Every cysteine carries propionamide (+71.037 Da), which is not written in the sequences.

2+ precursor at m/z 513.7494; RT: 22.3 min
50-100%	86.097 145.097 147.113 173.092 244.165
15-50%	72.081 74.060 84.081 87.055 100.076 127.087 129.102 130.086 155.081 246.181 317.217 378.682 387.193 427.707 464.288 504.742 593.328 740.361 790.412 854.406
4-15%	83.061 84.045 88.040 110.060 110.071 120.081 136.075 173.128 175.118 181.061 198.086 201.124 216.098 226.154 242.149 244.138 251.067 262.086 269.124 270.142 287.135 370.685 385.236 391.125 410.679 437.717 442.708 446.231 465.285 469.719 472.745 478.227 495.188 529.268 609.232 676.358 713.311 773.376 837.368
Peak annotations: 72.081 Imm-V, 74.060 Imm-T, 84.045 Imm-E-H2O, 84.081 Imm-K-NH3, 87.055 Imm-N, 120.081 Imm-F, 129.102 y1-H2O, 130.086 y1-NH3, 145.097 a2, 147.113 y1, 155.081 b2-H2O, 173.092 b2, 198.086 TN-H2O internal, 216.098 TN internal, 246.181 y2, 262.086 NM[Oxidation] internal, 269.124 b3-H2O, 287.135 b3, 317.217 y3, 370.685 y6²⁺, 391.125 NM[Oxidation]E internal, 427.707 y7²⁺, 446.231 y8-CH4SO²⁺, 464.288 y4, 469.719 y8-NH3²⁺, 478.227 y8²⁺, 495.188 M[Oxidation]EFA internal, 504.742 precursor-H2O²⁺, 593.328 y5, 740.361 y6, 790.412 y7-CH4SO, 854.406 y7
Call: ATNM[Oxidation]EFAVK, 0.99
PTMs: oxidation on M4 | Backbone bonds with an ion: 8 of 8 | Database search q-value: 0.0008 | Protein match: Ribosomal protein S6 kinase (RPS6KA3, A0A3Q1LHD8) | Position in protein: 457-465 | Protein's organism: Bos taurus | Neutral mass: 1025.484 Da

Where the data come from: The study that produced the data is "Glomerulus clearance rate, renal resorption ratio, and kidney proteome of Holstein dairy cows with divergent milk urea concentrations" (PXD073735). Source species: Bos taurus. Sample conditions: strain: German Holstein; material: kidney cortex and medulla; medium: total mixed ration, 15% crude protein. Digestion protease: trypsin. Instrument of acquisition: Q Exactive HF.